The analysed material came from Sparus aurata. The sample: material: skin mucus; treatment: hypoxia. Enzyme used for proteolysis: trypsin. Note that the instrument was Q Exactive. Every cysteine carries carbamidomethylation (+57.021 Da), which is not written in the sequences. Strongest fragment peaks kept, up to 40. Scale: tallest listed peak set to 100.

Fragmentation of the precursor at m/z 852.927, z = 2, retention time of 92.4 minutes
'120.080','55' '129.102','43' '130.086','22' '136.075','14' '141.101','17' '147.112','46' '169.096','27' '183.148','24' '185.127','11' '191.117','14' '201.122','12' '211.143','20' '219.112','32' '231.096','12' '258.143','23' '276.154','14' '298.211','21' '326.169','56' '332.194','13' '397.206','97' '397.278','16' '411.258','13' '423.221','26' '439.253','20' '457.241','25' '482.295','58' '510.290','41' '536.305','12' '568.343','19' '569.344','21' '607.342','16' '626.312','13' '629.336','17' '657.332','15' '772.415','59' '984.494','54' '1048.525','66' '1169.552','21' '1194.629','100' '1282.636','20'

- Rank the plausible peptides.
  AFLSTHPNTEALFEK (0.90)

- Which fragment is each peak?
  1048.525 is y9; 120.080 is Imm-F; 147.112 is y1; 129.102 is y1-H2O; 219.112 is b2; 423.221 is y3; 258.143 is y2-H2O; 130.086 is y1-NH3; 1169.552 is b11; 1282.636 is b12; 629.336 is a6; 607.342 is y5; 657.332 is b6; 191.117 is a2; 276.154 is y2; 332.194 is b3; 626.312 is internal PNTEAL; 536.305 is y4
Probable co-eluting peptide: APLDIPIPDPAKEEAK/2 at m/z 852.46, with 169.096 is b2; 397.206 is b4; 510.290 is b5; 772.415 is y7; 984.494 is y9; 1194.629 is y11